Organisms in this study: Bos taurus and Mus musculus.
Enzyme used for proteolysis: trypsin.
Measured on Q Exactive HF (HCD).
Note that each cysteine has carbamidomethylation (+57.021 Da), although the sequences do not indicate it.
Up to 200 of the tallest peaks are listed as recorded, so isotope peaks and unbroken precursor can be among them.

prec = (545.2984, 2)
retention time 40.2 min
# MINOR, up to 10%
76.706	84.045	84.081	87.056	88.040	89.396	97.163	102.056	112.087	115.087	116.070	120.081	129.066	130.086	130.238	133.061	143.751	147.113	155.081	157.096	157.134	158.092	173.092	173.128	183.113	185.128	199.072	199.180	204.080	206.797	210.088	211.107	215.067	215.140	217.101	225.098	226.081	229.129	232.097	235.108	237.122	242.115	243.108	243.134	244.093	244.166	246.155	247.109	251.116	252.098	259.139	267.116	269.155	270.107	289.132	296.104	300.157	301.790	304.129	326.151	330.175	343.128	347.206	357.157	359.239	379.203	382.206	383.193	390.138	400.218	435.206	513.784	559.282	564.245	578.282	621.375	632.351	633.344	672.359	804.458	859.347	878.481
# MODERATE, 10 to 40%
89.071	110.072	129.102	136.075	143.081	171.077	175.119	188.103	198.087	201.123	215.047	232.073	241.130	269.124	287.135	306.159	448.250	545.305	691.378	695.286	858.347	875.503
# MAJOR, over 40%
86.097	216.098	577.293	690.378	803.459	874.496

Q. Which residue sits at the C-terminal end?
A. Arginine, i.e. R.

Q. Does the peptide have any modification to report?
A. No.

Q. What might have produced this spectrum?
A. NTAILETTAR
P(correct): 99%
Runners-up: none in contention

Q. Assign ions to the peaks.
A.
y1	175.119
y2	246.155
y3	347.206
y4	448.250
y5	577.293
y6	690.378
y7	803.459
y8	874.496
b2	216.098
b3	287.135
b4	400.218
y1-NH3	158.092
y2-NH3	229.129
y3-NH3	330.175
y5-H2O	559.282
b2-H2O	198.087
b2-NH3	199.072
b3-H2O	269.124
b3-NH3	270.107
b4-H2O	382.206
b4-NH3	383.193
a1	87.056
a2	188.103
a3	259.139
internal TA-H2O	155.081
internal AI-CO	157.134
internal TA	173.092
internal AI	185.128
internal LE-CO	215.140
internal LE	243.134
immonium E-H2O	84.045
immonium L/I	86.097
immonium E	102.056
immonium R-NH3	112.087
b2 isotope	217.101
y6 isotope	691.378
y7 isotope	804.458
y8 isotope	875.503